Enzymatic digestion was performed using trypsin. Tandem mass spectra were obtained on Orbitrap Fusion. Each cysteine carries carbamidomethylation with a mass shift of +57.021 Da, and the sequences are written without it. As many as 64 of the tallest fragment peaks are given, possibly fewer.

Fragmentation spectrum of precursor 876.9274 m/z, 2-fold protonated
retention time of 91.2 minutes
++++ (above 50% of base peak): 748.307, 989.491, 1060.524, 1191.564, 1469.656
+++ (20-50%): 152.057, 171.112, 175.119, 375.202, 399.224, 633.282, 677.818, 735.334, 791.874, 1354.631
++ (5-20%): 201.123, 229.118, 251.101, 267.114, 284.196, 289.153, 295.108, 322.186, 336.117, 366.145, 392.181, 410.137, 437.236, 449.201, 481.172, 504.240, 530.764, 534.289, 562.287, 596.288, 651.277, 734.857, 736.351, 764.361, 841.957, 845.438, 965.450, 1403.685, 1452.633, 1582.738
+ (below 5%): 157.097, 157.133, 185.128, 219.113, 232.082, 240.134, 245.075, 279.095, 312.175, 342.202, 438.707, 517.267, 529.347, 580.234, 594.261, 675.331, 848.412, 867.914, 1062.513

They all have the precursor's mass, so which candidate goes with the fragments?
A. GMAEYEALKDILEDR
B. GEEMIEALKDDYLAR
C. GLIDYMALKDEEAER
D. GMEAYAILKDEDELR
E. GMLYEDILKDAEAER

Answer: C

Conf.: 99%
Annotated peaks: 1060.524 y9; 1191.564 y10; 989.491 y8; 1469.656 y12; 748.307 y6; 175.119 y1; 633.282 y5; 171.112 b2; 677.818 y11 2+; 399.224 b4; 1354.631 y11; 735.334 y12 2+; 375.202 y3; 791.874 y13 2+; 504.240 y4; 284.196 b3; 596.288 y10 2+; 562.287 b5; 229.118 internal ID; 764.361 b7; 534.289 a5; 392.181 internal IDY; 410.137 internal DYM; 530.764 y9 2+; 481.172 internal DYMA; 295.108 internal YM; 1452.633 y12-NH3; 251.101 internal DY-CO; 201.123 internal ID-CO; 366.145 internal YMA; 1582.738 y13; 267.114 internal YM-CO; 279.095 internal DY; 867.914 prec-H2O 2+; 438.707 y7 2+; 185.128 internal AL; 157.133 internal AL-CO; 342.202 internal LID; 848.412 y14 2+; 245.075 internal DE